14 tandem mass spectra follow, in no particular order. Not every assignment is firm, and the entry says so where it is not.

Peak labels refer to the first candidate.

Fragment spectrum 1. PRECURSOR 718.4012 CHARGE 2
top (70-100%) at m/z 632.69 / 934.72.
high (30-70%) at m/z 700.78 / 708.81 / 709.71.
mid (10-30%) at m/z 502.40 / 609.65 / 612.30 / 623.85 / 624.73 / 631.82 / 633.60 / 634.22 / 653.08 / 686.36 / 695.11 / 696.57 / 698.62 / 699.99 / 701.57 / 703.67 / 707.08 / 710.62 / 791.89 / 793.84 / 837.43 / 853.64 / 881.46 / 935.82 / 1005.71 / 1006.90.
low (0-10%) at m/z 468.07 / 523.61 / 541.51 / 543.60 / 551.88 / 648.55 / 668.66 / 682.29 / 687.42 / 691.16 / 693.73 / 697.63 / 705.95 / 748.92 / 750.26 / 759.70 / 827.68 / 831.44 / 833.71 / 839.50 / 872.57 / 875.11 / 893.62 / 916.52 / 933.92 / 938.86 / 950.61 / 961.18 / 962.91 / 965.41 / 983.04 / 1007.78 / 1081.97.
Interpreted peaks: y8^2+ = 468.07 | b5 = 502.40 | y5 = 609.65 | b8 = 827.68 | y7 = 837.43 | y8 = 934.72 | y8 13C = 935.82 | y9 = 1005.71 | y9 13C = 1006.90
Possible sequences:
* VLAFAPLDPEHVK [very high, 98%]
PTMs: none | Precursor error: +0.5 ppm

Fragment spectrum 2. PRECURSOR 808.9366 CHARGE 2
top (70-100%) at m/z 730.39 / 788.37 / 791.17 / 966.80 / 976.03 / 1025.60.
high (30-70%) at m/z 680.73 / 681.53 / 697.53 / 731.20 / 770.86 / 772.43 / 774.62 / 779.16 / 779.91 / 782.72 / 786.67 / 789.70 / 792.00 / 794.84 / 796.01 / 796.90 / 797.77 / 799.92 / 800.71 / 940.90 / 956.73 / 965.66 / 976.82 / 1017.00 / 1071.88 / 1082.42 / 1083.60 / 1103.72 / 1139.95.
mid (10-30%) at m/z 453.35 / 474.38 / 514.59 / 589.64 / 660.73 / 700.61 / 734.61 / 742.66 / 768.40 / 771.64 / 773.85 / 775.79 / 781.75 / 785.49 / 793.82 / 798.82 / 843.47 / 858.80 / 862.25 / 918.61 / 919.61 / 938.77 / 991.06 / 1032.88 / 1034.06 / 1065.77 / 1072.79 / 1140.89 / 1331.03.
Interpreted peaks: y4 = 514.59 | y7 = 770.86 | p-H2O^2+ = 799.92 | b9 = 918.61 | y9-H2O = 938.77 | y9 = 956.73 | y10 = 1071.88 | y10 13C = 1072.79 | b11 = 1103.72
Possible sequences:
* GFLDLDADAGQLLLR [high, 90%]
PTMs: none | Precursor error: +1.0 ppm | Source protein: Uncharacterized protein (SELMODRAFT_444132, D8S771) | Organism: Selaginella moellendorffii

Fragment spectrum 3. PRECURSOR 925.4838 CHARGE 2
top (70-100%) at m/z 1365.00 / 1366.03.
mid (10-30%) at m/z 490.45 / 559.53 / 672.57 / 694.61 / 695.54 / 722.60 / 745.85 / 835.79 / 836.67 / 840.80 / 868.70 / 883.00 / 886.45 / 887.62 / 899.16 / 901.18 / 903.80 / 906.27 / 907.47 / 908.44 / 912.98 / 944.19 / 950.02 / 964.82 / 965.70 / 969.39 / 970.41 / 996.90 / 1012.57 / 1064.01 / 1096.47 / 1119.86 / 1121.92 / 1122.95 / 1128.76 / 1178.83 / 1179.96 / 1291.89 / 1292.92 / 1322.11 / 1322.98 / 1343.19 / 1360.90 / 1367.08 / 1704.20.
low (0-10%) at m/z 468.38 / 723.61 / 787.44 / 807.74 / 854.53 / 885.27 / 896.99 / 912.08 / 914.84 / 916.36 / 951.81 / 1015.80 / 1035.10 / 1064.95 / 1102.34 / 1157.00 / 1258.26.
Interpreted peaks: b5-H2O = 468.38 | y5 = 559.53 | b6 = 672.57 | y6 = 722.60 | y6 13C = 723.61 | b7 = 787.44 | y7 = 835.79 | y14^2+ = 840.80 | b8-H2O = 868.70 | b8 = 886.45 | b8 13C = 887.62 | y8 = 964.82 | y8 13C = 965.70 | b9 = 1015.80 | y9 = 1064.01 | y9 13C = 1064.95 | b10 = 1128.76 | y10 = 1178.83 | y10 13C = 1179.96 | b11 = 1291.89 | b11 13C = 1292.92 | y11 = 1365.00 | y11 13C = 1366.03 | b15 = 1704.20
Possible sequences:
* GLDTVWDVELYGELLK [very high, 99%]
PTMs: none | Precursor error: +1.1 ppm

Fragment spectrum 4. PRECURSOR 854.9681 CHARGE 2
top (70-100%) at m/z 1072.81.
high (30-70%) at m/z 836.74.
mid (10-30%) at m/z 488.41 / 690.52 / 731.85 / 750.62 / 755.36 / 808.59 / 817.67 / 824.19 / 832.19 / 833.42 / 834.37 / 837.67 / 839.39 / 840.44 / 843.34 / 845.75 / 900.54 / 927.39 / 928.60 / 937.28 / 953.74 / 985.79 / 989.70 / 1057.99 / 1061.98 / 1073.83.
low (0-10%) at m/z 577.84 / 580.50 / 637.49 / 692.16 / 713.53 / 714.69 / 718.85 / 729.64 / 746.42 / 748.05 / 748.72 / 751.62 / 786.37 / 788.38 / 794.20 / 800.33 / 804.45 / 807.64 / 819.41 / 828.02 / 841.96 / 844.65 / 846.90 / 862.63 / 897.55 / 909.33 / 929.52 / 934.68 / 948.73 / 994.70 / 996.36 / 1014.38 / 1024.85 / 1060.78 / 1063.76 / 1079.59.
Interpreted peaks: y8^2+ = 488.41 | b6 = 637.49 | b8 = 862.63 | y9 = 1072.81 | y9 13C = 1073.83
Possible sequences:
* SSSIYVPQVVTLLM(ox)R [high, 90%]
PTMs: oxidation on M14 | Precursor error: -0.8 ppm | Source protein: Condensin complex subunit 1 C-terminal domain-containing protein (SELMODRAFT_162778, D8TBU8) | Organism: Selaginella moellendorffii

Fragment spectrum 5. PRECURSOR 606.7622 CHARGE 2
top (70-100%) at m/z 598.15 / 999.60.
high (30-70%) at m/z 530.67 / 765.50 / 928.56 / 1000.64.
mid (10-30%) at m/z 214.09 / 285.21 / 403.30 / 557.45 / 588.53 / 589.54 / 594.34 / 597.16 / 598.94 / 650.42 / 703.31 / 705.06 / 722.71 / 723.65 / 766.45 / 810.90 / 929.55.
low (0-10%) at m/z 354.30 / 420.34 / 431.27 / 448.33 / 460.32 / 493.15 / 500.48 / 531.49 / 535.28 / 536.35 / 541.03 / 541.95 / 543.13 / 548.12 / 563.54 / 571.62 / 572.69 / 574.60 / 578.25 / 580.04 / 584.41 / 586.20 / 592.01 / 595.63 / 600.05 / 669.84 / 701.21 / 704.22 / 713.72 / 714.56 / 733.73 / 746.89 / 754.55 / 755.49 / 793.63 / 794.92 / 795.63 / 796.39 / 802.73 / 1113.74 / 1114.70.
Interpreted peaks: b2 = 214.09 | b3 = 285.21 | y3-NH3 = 403.30 | y3 = 420.34 | b4-NH3 = 431.27 | b4 = 448.33 | y8^2+ = 500.48 | y4 = 535.28 | y9^2+ = 557.45 | b5 = 563.54 | p-H2O^2+ = 598.15 | y5 = 650.42 | y6 = 765.50 | y6 13C = 766.45 | y7 = 928.56 | y7 13C = 929.55 | y8 = 999.60 | y8 13C = 1000.64 | y9 = 1113.74 | y9 13C = 1114.70
Possible sequences:
* VNAYDDDWSK [very high, 99%]
PTMs: none | Precursor error: +0.3 ppm | Source protein: Uncharacterized protein (SELMODRAFT_135228, D8R958) | Organism: Selaginella moellendorffii

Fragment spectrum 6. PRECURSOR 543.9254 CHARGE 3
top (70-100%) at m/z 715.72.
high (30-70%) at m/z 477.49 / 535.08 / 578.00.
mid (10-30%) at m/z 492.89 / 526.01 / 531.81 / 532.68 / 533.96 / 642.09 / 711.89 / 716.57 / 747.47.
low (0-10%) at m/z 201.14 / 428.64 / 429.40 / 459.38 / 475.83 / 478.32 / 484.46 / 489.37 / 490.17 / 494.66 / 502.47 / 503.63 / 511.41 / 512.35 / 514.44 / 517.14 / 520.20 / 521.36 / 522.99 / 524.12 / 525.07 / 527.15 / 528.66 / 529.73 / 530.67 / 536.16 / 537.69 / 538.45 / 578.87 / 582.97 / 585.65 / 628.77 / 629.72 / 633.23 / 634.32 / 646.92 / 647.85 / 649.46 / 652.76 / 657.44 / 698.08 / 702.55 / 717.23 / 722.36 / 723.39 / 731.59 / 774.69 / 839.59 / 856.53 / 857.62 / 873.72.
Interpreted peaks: b2 = 201.14 | y12^3+ = 477.49 | y8^2+ = 492.89 | y4 = 520.20 | y10^2+ = 578.00 | y11^2+ = 642.09 | y5 = 657.44 | y12^2+ = 715.72 | y7 = 856.53
Possible sequences:
* AEFQAVQAQHETDR [very high, 99%]
PTMs: none | Precursor error: +0.0 ppm

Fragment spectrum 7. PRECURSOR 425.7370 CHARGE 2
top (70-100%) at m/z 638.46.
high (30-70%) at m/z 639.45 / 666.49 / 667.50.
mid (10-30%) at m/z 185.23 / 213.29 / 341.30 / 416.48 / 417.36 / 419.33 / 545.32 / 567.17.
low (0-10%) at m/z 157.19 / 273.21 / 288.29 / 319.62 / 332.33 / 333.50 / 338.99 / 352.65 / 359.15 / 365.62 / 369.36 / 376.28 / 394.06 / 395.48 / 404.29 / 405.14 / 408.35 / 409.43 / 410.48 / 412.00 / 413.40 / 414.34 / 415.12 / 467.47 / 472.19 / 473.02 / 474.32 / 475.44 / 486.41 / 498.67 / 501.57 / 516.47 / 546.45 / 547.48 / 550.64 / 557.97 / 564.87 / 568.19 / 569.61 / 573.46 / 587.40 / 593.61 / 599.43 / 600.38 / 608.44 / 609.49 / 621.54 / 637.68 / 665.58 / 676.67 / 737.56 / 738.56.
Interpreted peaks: a2 = 185.23 | b2 = 213.29 | y5 = 638.46 | y5 13C = 639.45 | y6 = 737.56
Possible sequences:
* LVYVNDK [moderate, 80%]

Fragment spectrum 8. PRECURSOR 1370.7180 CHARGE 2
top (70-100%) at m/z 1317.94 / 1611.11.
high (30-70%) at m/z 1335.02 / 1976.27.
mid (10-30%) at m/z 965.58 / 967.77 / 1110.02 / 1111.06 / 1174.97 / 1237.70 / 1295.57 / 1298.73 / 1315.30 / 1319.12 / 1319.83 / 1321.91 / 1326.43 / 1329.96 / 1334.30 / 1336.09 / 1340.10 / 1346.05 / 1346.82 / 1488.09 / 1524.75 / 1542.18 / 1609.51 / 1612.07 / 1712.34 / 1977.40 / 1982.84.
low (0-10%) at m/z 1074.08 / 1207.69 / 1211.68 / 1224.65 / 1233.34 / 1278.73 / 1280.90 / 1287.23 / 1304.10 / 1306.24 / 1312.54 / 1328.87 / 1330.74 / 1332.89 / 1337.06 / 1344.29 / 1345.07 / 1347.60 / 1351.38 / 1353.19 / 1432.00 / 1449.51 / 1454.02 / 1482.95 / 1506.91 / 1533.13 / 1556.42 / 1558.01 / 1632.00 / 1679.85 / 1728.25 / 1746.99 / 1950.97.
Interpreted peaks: y15 = 1611.11 | y15 13C = 1612.07 | b16 = 1679.85
Possible sequences:
* ITAATLSELETPPELLENAGSIVDTR [low, 60%]

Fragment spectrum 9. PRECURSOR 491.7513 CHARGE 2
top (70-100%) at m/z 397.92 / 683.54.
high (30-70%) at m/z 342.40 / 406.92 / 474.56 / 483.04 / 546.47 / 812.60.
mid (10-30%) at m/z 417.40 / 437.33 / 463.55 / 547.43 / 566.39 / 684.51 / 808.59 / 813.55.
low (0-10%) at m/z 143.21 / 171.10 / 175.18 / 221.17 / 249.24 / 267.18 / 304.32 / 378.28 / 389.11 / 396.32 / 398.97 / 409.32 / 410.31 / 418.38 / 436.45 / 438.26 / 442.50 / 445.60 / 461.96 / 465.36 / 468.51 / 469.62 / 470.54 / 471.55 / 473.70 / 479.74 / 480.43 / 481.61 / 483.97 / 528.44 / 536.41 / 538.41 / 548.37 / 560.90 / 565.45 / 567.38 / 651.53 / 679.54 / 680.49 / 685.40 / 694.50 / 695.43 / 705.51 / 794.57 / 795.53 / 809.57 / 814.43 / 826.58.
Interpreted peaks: a2 = 143.21 | y1 = 175.18 | y2 = 304.32 | y5^2+ = 342.40 | y6^2+ = 406.92 | y3 = 417.40 | y3 13C = 418.38 | b4 = 437.33 | b4 13C = 438.26 | y7^2+ = 463.55 | p-H2O^2+ = 483.04 | y4-H2O = 528.44 | y4 = 546.47 | y4 13C = 547.43 | b5 = 566.39 | b5 13C = 567.38 | b6 = 679.54 | b6 13C = 680.49 | y5 = 683.54 | y5 13C = 684.51 | y6-H2O = 794.57 | b7 = 808.59 | b7 13C = 809.57 | y6 = 812.60 | y6 13C = 813.55
Possible sequences:
* GIEHELER [very high, 99%]
PTMs: none | Precursor error: +0.1 ppm

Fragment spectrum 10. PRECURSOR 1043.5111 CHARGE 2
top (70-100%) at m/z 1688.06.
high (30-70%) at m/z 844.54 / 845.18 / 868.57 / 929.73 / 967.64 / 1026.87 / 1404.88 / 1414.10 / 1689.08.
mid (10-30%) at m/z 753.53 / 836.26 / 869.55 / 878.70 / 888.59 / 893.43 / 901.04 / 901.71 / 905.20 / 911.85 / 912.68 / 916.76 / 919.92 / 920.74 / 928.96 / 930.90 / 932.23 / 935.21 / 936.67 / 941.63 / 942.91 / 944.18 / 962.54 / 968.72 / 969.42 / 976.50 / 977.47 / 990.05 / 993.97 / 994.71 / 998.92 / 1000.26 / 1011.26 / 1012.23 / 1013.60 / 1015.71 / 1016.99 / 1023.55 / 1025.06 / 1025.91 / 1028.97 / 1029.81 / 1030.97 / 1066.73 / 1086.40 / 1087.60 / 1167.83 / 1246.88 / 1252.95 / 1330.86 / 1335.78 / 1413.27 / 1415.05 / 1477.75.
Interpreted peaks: y6 = 753.53 | y14^2+ = 844.54 | y7 = 868.57 | y7 13C = 869.55 | b8-H2O = 901.71 | y16^2+ = 936.67 | y8 = 967.64 | y8 13C = 968.72 | y9 = 1066.73 | y10 = 1167.83 | y11 = 1330.86 | y12 = 1477.75 | y14 = 1688.06 | y14 13C = 1689.08
Possible sequences:
* LTALPLM(ox)YTVVDFDNSDR [very high, 99%]
PTMs: oxidation on M7 | Precursor error: -0.6 ppm

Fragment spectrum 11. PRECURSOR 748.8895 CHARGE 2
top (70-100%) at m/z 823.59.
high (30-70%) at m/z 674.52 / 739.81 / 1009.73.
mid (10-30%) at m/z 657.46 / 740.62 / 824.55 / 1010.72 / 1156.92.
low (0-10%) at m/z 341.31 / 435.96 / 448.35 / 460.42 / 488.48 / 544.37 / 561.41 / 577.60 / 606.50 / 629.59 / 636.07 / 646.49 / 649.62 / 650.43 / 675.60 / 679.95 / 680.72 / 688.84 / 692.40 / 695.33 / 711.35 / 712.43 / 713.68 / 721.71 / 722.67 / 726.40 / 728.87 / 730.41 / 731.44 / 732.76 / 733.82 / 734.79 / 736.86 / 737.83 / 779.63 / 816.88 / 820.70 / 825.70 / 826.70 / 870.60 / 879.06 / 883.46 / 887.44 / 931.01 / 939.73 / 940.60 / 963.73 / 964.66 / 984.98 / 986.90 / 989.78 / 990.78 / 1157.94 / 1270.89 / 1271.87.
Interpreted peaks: b3 = 341.31 | a4 = 460.42 | b4 = 488.48 | a5 = 646.49 | b5-NH3 = 657.46 | b5 = 674.52 | b5 13C = 675.60 | p-H2O^2+ = 739.81 | y7 = 823.59 | y7 13C = 824.55 | y8 = 1009.73 | y8 13C = 1010.72 | y9 = 1156.92 | y9 13C = 1157.94 | y10 = 1270.89 | y10 13C = 1271.87
Possible sequences:
* LLNFWPSM(ox)FGLR [very high, 99%]
PTMs: oxidation on M8 | Precursor error: -0.1 ppm

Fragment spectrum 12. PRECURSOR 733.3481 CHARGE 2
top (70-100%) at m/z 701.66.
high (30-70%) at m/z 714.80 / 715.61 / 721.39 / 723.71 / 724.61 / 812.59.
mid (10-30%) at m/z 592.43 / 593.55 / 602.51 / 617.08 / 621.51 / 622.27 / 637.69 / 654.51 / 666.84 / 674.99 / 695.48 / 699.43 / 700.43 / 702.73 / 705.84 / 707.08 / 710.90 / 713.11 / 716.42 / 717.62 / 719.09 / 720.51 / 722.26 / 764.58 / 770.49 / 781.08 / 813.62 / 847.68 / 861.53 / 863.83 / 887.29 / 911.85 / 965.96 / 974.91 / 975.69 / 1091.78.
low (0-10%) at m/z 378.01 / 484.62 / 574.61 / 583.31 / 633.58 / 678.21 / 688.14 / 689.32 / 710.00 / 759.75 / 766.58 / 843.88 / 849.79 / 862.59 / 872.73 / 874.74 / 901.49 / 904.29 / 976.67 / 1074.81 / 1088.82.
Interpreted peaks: b3 = 378.01 | p-H2O^2+ = 724.61
Possible sequences:
* M(ox)DDLKDELDSLR [very high, 99%]
PTMs: oxidation on M1 | Precursor error: +3.4 ppm

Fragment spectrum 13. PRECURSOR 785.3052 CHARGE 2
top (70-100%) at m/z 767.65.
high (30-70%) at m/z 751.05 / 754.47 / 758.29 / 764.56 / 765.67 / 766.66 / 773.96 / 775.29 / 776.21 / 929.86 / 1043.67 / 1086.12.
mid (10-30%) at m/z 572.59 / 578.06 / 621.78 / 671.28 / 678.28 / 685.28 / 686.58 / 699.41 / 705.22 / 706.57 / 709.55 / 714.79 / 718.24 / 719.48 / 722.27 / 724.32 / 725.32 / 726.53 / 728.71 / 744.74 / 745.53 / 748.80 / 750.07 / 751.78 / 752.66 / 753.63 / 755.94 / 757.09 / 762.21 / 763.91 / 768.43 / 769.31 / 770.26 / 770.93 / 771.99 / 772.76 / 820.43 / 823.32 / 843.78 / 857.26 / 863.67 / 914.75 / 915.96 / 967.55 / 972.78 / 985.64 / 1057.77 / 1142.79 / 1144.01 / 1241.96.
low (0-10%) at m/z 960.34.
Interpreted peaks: y11^2+ = 685.28 | p-H2O^2+ = 776.21
Possible sequences:
* AEM(ox)EDDMELEEGR [moderate, 65%]
* AEMEDDM(ox)ELEEGR [very low, 25%]
The site of the modification is ambiguous.

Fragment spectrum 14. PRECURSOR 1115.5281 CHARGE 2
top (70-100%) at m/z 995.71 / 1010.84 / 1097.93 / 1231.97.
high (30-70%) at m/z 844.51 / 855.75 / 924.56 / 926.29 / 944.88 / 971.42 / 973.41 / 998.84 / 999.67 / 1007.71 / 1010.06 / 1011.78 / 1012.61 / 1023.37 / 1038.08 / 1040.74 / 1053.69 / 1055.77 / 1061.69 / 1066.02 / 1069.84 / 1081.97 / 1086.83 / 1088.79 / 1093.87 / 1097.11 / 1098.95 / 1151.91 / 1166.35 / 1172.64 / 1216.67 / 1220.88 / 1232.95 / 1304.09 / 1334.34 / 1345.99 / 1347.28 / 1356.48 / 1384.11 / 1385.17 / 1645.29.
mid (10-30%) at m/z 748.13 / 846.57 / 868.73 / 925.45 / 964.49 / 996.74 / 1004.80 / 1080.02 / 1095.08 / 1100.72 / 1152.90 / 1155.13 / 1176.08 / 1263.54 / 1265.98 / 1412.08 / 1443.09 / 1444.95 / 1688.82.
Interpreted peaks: b8-NH3 = 868.73 | y8 = 924.56 | y8 13C = 925.45 | y9 = 1053.69 | y10 = 1216.67 | y11 = 1345.99 | y12 = 1444.95
Possible sequences:
* EDNNLSLVEYELVNVVDEH [moderate, 80%]

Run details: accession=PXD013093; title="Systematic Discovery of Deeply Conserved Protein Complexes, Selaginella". The sample material stems from Selaginella moellendorffii. The peptides come from proteins digested with trypsin. Data were collected on Orbitrap Fusion Lumos. MS2 resolution: low (0.5 m/z tolerance).